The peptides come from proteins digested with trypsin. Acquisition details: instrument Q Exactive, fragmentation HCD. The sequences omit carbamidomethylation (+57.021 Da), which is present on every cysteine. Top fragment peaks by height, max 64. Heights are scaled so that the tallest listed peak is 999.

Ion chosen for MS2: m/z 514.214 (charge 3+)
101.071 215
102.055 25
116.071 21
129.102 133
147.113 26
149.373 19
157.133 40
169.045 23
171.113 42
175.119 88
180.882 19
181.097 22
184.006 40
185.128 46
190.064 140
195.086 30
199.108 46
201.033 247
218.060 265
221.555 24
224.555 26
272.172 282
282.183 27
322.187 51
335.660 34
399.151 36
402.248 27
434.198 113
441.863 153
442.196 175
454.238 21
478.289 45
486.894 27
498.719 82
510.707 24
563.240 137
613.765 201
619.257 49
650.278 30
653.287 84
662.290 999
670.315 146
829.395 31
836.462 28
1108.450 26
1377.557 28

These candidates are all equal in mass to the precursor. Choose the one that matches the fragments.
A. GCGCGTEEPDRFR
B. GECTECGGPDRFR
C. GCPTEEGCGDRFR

C, peptide GCPTEEGCGDRFR.

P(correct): 0.99
Annotation: 175.119 -> y1, 322.187 -> y2, 478.289 -> y3, 434.198 -> y7++, 498.719 -> y8++, 563.240 -> y9++, 613.765 -> y10++, 662.290 -> y11++, 441.863 -> y11+++, 218.060 -> b2, 1108.450 -> y9-NH3, 653.287 -> y11-H2O++, 190.064 -> a2, 171.113 -> PT-CO internal, 181.097 -> PT-H2O internal, 199.108 -> PT internal, 102.055 -> Imm-E, 442.196 -> y11+++ M+1